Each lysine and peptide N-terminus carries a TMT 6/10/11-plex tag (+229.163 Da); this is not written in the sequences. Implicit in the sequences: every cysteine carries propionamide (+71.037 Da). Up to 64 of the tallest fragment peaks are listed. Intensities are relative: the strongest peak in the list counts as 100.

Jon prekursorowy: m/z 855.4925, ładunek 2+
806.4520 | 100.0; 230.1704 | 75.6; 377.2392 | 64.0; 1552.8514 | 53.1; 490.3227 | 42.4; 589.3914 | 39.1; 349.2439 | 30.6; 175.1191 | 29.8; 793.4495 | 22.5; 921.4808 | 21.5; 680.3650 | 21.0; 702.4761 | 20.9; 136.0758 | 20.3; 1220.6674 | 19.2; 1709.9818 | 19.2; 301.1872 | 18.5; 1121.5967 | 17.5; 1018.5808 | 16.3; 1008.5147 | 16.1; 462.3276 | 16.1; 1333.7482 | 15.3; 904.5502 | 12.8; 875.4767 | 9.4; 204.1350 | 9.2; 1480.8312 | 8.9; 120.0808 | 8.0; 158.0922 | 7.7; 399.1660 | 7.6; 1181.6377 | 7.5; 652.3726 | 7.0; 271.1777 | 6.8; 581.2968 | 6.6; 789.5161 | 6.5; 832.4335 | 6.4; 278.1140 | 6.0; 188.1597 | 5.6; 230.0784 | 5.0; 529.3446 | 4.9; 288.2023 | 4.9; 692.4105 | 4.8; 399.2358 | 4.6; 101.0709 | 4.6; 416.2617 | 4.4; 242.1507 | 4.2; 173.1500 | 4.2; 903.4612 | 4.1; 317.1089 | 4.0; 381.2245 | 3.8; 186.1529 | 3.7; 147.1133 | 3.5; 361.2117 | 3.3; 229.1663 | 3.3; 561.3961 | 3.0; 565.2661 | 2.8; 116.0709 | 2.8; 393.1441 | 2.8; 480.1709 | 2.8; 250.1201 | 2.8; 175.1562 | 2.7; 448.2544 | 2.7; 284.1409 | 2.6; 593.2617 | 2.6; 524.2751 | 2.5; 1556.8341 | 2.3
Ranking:
- FIVLSN(+0.98)NYLQIR	99%
Mods: deamidation on N6 | Formula: C77[13C]4H129N18[15N]O21 | Theoretical neutral mass: 1708.9715 Da | Cleavages seen: 11 of 11 | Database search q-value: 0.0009 | Species: Mus musculus | Neutral mass: 1708.970 Da
Matched peaks:
- imm. Q, 101.0709
- imm. F, 120.0808
- imm. Y, 136.0758
- y1-NH3, 158.0922
- y1, 175.1191
- N(+0.98)N internal, 230.0784
- cleaved tag, 230.1704
- LQ internal, 242.1507
- NY-CO internal, 250.1201
- y2-NH3, 271.1777
- NY internal, 278.1140
- y2, 288.2023
- SN(+0.98)N internal, 317.1089
- a1, 349.2439
- b1, 377.2392
- N(+0.98)NY internal, 393.1441
- y3-NH3, 399.2358
- y3, 416.2617
- a2, 462.3276
- SN(+0.98)NY internal, 480.1709
- b2, 490.3227
- y4, 529.3446
- a3, 561.3961
- b3, 589.3914
- y5, 692.4105
- b4, 702.4761
- y6, 806.4520
- y7, 921.4808
- y8, 1008.5147
- b7, 1018.5808
- y9, 1121.5967
- b8, 1181.6377
- y10, 1220.6674
- y11, 1333.7482
- precursor, 1709.9818

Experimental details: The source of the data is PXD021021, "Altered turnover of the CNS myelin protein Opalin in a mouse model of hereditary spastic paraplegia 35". The material is from Mus musculus. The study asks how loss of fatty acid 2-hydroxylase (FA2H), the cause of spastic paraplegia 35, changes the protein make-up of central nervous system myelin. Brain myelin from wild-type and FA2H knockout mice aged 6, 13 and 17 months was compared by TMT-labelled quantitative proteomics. Recorded for this sample: material: brain myelin; mixed conditions: wild type and FA2H knockout at 6, 13 and 17 months. Digestion protease: trypsin. MS instrument: LTQ Orbitrap Velos. Charge deconvolution was applied to those fragments whose charge was readable.